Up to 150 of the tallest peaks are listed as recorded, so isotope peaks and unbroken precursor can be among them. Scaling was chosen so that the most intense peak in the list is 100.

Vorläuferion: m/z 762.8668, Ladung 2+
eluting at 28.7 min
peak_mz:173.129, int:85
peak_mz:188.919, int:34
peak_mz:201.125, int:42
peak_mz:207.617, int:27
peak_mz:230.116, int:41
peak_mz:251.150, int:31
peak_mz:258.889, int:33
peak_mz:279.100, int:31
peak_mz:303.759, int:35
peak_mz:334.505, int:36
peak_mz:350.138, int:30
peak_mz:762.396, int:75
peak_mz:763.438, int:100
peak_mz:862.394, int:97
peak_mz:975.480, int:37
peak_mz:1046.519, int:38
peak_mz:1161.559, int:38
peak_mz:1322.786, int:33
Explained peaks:
- 862.394: y8
- 975.480: y9 +L
- 1046.519: y10 +A
- 201.125: b2 +SL
- 173.129: a2
- 279.100: internal YD
- 350.138: internal YDA
Top hit: SLYDALADASEQNK
Reliability: good
Modifications: none | Calculated mass: 1523.7104 Da | Intensity explained: 43% | Bonds covered: 4 of 13 | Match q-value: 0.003 | Neutral mass: 1523.719 Da | Order not shown by the fragments: S1-L2, Y3-D4, A7-K14

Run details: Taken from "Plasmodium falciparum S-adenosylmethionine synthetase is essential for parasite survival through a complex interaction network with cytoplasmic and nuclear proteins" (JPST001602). The sample was digested using trypsin. Precursors were fragmented using HCD.